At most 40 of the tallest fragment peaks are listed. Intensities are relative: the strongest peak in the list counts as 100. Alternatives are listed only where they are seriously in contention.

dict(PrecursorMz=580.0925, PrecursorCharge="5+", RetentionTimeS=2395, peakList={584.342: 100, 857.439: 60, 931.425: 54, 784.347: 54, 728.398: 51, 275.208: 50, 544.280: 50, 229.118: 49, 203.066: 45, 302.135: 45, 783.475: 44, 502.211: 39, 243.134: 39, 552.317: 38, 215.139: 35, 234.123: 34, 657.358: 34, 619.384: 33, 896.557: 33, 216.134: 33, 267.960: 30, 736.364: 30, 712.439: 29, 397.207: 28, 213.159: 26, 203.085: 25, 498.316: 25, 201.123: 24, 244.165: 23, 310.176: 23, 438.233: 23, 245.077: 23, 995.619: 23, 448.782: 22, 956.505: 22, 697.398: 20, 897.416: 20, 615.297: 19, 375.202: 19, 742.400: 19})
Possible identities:
#1 AMDEMN[Ammonia-loss]GKEIEGEEIEIVLAKPPDKK (very weak)
Assignments: b2 (203.085) | y2 (275.208) | internal-KPPD (438.233) | y8^2+ (448.782) | y9^2+ (498.316) | y5 (584.342) | y11^2+ (619.384) | y6 (712.439) | y7 (783.475) | y8 (896.557) | y9 (995.619)

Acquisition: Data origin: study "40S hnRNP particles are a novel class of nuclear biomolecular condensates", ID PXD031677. Sample source (organism): Homo sapiens. Peptides were generated by digestion with trypsin.